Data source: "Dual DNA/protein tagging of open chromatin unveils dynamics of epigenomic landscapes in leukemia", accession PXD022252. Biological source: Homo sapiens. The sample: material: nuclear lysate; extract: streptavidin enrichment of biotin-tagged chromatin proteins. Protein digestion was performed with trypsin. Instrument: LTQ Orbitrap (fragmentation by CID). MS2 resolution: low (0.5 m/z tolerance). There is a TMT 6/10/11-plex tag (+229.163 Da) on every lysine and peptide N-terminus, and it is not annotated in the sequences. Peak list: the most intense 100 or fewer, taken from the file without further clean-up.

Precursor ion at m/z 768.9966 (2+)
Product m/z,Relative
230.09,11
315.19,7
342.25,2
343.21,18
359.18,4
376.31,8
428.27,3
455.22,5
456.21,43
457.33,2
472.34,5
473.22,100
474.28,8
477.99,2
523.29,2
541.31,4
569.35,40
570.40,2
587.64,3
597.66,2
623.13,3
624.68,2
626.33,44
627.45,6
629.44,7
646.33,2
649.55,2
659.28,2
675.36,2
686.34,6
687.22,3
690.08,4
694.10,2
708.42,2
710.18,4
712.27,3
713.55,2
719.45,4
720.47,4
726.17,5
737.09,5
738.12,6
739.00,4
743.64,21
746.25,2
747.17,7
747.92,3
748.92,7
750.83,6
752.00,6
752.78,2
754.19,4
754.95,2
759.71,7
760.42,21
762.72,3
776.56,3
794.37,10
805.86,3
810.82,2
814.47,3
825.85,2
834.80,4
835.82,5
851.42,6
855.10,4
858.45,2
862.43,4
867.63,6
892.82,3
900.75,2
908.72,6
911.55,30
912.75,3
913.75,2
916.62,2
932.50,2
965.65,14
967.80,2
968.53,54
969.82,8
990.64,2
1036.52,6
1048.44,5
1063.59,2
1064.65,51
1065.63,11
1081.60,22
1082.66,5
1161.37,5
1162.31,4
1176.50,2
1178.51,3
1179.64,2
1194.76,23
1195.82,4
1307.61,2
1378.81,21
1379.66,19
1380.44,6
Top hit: LLLGPAGGGVPK
How sure: 99%
Modified residues: only the fixed ones
Share of listed intensity explained: 66%
Bond coverage: 11 of 11
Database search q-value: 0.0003
Species: Homo sapiens
Precursor neutral mass: 1535.979 Da
Residues the ladder does not order: none
Marked peaks:
m/z 376.31: y1
m/z 473.22: y2
m/z 629.44: y4
m/z 686.34: y5
m/z 743.64: y6
m/z 814.47: y7
m/z 911.55: y8
m/z 968.53: y9
m/z 1081.60: y10
m/z 1194.76: y11
m/z 343.21: b1
m/z 456.21: b2
m/z 569.35: b3
m/z 626.33: b4
m/z 794.37: b6
m/z 851.42: b7
m/z 908.72: b8
m/z 965.65: b9
m/z 1064.65: b10
m/z 359.18: y1-17
m/z 776.56: b6-18
m/z 315.19: a1
m/z 428.27: a2
m/z 457.33: b2+i
m/z 474.28: y2+i
m/z 570.40: b3+i
m/z 627.45: b4+i
m/z 687.22: y5+i
m/z 912.75: y8+i
m/z 1065.63: b10+i
m/z 1082.66: y10+i
m/z 1195.82: y11+i